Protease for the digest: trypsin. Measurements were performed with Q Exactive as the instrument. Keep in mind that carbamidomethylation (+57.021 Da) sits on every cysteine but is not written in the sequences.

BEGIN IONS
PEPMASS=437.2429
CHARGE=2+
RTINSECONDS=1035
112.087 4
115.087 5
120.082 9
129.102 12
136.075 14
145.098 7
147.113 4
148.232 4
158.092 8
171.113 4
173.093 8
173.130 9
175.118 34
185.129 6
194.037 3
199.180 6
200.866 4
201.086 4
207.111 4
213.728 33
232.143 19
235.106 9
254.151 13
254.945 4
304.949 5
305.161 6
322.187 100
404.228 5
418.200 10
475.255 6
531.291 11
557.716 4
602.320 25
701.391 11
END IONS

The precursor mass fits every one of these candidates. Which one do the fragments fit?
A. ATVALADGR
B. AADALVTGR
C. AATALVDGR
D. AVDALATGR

Selected: A, ATVALADGR. b and y ions that find a matching peak: 7 for A, 2 for B, 2 for C and 4 for D.

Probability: 99%
Explained peaks: imm(R-NH3) at 112.087 | a2 at 145.098 | y1-NH3 at 158.092 | b2 at 173.093 | y1 at 175.118 | y2 at 232.143 | b3-H2O at 254.151 | y4 at 418.200 | y5 at 531.291 | y6 at 602.320 | y7 at 701.391